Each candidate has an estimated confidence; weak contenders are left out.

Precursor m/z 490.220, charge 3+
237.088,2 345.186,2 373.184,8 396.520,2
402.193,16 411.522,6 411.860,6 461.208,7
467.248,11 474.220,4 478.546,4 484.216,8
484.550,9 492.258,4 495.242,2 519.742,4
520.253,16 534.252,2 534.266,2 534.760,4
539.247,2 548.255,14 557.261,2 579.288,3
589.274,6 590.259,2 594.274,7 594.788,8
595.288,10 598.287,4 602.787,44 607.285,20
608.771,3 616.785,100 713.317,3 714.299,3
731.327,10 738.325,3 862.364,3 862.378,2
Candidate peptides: {"RESFSMGSRGHMS": 0.99}
Chemical formula: C58H93N21O20S2
Monoisotopic mass: 1467.6347 Da
Explained intensity: 60%
Bonds covered: 7 of 12
Protein: Seminal vesicle secretory protein 4 (Svs4, P18419)
Location: 36-48
Taxon: Mus musculus
Neutral mass: 1467.638 Da
Order not fixed by the main ion series: R1-S3, G7-R9, M12-S13
Annotation:
b11²⁺	616.785
b5	607.285
b4	520.253
b10²⁺	548.255
y7	731.327
precursor-H2O³⁺ 13C	484.550
b3	373.184
precursor-H2O³⁺	484.216
b5-H2O	589.274
a4	492.258
b9²⁺	519.742
b6	738.325
a5	579.288
y7-NH3	714.299
y8	862.364
y7-H2O	713.317
a3	345.186
y2	237.088
b10-H2O²⁺	539.247
b5-NH3	590.259

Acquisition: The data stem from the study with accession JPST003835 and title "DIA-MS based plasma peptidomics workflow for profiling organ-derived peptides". The analysed material came from Mus musculus. A protease was not used on the sample before the peptides were measured. Run on timsTOF HT.